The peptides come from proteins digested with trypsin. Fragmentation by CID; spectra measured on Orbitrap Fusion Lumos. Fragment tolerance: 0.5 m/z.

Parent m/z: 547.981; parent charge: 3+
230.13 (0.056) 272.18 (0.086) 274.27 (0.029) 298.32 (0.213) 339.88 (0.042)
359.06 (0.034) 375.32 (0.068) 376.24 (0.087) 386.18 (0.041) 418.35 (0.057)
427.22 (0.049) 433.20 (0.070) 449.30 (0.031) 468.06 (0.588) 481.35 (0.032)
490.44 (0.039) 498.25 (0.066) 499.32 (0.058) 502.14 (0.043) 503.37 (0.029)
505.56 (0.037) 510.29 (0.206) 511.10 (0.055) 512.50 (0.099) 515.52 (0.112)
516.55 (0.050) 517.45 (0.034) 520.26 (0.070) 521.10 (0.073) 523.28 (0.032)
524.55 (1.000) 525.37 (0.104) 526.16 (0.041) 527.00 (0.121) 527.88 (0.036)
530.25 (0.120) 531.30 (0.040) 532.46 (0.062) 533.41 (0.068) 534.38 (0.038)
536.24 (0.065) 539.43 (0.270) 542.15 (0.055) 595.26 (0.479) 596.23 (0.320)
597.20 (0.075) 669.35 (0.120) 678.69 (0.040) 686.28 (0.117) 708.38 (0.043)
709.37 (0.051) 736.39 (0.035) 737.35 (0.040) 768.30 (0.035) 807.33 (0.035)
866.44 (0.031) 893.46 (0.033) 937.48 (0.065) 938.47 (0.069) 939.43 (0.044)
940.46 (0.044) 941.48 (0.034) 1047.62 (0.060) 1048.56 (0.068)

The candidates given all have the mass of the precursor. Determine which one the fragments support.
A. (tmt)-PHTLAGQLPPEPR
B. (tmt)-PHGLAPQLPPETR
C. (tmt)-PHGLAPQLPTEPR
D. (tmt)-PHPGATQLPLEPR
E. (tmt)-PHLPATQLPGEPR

Answer: A
The counts of b and y ions that match are 15 for A, 3 for B, 5 for C, 5 for D and 4 for E.

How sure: secure, 99%
Annotation: {"524.55": "b8++", "468.06": "b7++", "595.26": "y5", "539.43": "y10++", "298.32": "y5++", "530.25": "y10-H2O++", "686.28": "b11++", "515.52": "b8-H2O++", "272.18": "y2", "498.25": "y4", "1047.62": "b8", "708.38": "y6", "893.46": "y8"}